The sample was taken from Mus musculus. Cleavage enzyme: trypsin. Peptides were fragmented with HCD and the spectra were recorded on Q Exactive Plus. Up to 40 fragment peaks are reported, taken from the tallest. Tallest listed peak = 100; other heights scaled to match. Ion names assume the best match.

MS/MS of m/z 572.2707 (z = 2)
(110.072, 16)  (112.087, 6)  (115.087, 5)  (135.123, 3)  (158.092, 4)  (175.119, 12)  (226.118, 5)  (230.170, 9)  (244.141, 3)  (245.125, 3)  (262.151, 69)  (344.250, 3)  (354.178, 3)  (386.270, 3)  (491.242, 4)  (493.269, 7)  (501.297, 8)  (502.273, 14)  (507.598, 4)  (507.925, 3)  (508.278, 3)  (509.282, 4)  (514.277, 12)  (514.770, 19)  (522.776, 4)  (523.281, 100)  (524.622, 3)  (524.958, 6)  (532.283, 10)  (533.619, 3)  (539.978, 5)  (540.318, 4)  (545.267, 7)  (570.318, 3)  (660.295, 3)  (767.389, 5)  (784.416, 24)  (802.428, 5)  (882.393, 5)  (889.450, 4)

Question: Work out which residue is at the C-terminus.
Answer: Arginine, R.

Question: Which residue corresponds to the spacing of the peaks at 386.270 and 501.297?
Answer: Observed difference: 115.027. Matching residue: aspartate (D). Residue mass: 115.027.

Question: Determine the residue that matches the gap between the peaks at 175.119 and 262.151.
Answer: The spacing of 87.032 matches serine (S), whose residue mass is 87.032.

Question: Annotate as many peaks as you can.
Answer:
y1 +R: 175.119
y2 +S: 262.151
b1 +[TMT6plex]-R: 386.270
b2 +D: 501.297
b5 +S[Phospho]VD: 882.393
y1-NH3: 158.092
y2-H2O: 244.141
y2-NH3: 245.125
y5-H3PO4: 545.267
y6-H3PO4: 660.295
b3-H3PO4: 570.318
b5-H3PO4: 784.416
precursor-H3PO4^2: 523.281
immonium R-NH3: 112.087
intact tag: 230.170

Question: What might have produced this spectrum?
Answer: [TMT6plex]-RDS[Phospho]VDSR
Confidence: 99%